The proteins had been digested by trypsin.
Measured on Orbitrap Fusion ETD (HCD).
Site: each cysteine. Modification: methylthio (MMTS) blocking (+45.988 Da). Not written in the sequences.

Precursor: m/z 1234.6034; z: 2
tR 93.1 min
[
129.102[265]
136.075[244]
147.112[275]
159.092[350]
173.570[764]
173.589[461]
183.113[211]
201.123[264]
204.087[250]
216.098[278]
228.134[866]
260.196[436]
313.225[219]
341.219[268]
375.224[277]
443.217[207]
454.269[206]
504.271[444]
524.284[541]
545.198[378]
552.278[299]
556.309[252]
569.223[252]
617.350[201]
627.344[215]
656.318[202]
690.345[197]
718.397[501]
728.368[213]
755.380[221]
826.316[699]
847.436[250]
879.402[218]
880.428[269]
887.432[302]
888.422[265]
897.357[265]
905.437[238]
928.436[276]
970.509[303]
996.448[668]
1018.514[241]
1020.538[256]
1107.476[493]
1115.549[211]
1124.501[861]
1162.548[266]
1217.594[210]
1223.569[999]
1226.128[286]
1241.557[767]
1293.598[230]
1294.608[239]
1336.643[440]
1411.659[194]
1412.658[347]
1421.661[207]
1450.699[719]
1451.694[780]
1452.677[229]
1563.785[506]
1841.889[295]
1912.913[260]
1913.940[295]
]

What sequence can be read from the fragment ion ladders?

The precursor's neutral mass is 2467.192 Da, given m/z 1234.6034 and charge 2+.

Take water plus a proton (19.018) as the start and read the y series from the C-terminus:
y1 147.112: +128.094 = K
y2 260.196: +113.084 = L/I
y3 375.224: +115.028 = D
y4 504.271: +129.047 = E
y5 617.350: +113.079 = L/I
y6 718.397: +101.047 = T
y7 847.436: +129.039 = E
y8 996.448: +149.012 = C(+45.99)
y9 1124.501: +128.053 = Q
y10 1223.569: +99.068 = V
y11 1336.643: +113.074 = L/I
y12 1450.699: +114.056 = N
y13 1563.785: +113.086 = L/I
y15 1841.889: +278.104 = a gap consistent with D + Y, or F + M
y16 1912.913: +71.024 = A
Gap from the last y ion to MH+: 555.29 = an open gap

b series, reading in from the N-terminus, initial value a proton (1.007):
b 228.134: +227.127 = a gap consistent with A + R, or L/I + N, or Q + V
b 341.219: +113.085 = L/I
b 556.309: +215.090 = a gap consistent with N + T, or Q + S
b 627.344: +71.035 = A
b 905.437: +278.093 = a gap consistent with D + Y, or F + M, or M + M(+15.99)
b 1018.514: +113.077 = L/I

Reading, N- to C-terminus: [227.127]L[215.090]A[278.093]LNLVQCETLEDLK (unresolved stretches are given as masses). Leu and Ile weigh the same, so both are written L.

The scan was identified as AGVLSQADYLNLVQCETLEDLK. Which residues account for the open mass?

227.127 Da is AGV, whose residues add up to 227.127.
215.090 Da is SQ, whose residues add up to 215.091.
278.093 Da is DY, whose residues add up to 278.090.
Whole peptide: calculated 2467.197 Da, measured 2467.192.

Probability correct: 99%
Annotated peaks: y1 = 147.112 | y2 = 260.196 | y3 = 375.224 | y4 = 504.271 | y5 = 617.350 | y6 = 718.397 | y7 = 847.436 | y8 = 996.448 | y9 = 1124.501 | y10 = 1223.569 | y11 = 1336.643 | y12 = 1450.699 | y13 = 1563.785 | y15 = 1841.889 | y16 = 1912.913 | b3 = 228.134 | b4 = 341.219 | b6 = 556.309 | b7 = 627.344 | b9 = 905.437 | b10 = 1018.514 | y1-18 = 129.102 | y9-17 = 1107.476 | b9-18 = 887.432 | b9-17 = 888.422 | b11-17 = 1115.549 | a4 = 313.225 | internal LS-18 = 183.113 | internal LS = 201.123 | internal SQ = 216.098 | Imm-Y = 136.075 | y12 isotope = 1451.694